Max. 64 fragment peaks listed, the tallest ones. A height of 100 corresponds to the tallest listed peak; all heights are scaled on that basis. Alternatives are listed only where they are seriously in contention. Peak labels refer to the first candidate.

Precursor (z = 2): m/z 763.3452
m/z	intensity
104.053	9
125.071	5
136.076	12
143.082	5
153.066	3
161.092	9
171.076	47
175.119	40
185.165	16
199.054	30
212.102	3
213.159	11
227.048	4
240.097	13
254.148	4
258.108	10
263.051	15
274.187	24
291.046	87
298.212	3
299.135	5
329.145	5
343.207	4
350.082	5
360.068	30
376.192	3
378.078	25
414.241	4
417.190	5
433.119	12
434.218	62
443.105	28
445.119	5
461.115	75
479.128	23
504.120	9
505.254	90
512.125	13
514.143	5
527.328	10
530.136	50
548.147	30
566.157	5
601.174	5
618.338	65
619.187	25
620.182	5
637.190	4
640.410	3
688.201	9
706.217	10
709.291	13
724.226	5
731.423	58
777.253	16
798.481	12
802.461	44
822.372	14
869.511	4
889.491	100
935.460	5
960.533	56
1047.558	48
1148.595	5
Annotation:
175.119	y(1) +R
274.187	y(2) +V
434.218	y(3) +C(+57.02)
505.254	y(4) +A
618.338	y(5) +L
731.423	y(6) +L
802.461	y(7) +A
889.491	y(8) +S
960.533	y(9) +A
1047.558	y(10) +S
291.046	b(2) +C(+39.99)M(+15.99)
378.078	b(3) +S
479.128	b(4) +T
566.157	b(5) +S
637.190	b(6) +A
724.226	b(7) +S
417.190	y(3)-NH3
227.048	b(2)-CH4SO
360.068	b(3)-H2O
461.115	b(4)-H2O
548.147	b(5)-H2O
619.187	b(6)-H2O
706.217	b(7)-H2O
777.253	b(8)-H2O
263.051	a(2)
350.082	a(3)
298.212	int. ALL
104.053	imm M
Leading candidate: C(+39.99)M(+15.99)STSASALLAC(+57.02)VR (prob. 90%)
Modified residues: cyclised carbamidomethylation on C1, oxidation on M2 and carbamidomethylation on C12 | Calculated mass: 1524.6735 Da | Explained intensity: 71% | Source protein: Talin rod domain-containing protein 1 (TLNRD1, Q9H1K6) | Location: 220-233 | Organism: Homo sapiens | Neutral mass: 1524.676 Da

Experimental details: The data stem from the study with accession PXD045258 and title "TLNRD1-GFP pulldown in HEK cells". Taxon: Homo sapiens. Sample conditions: strain: HEK293T; material: cell lysate; genotype: transient expression of GFP-TLNRD1; treatment: GFP-TLNRD1 bait; medium: DMEM with 10% fetal bovine serum; extract: GFP-Trap pulldown. Protease used: trypsin. Instrument used: Orbitrap Fusion Lumos. Fragmentation used: HCD.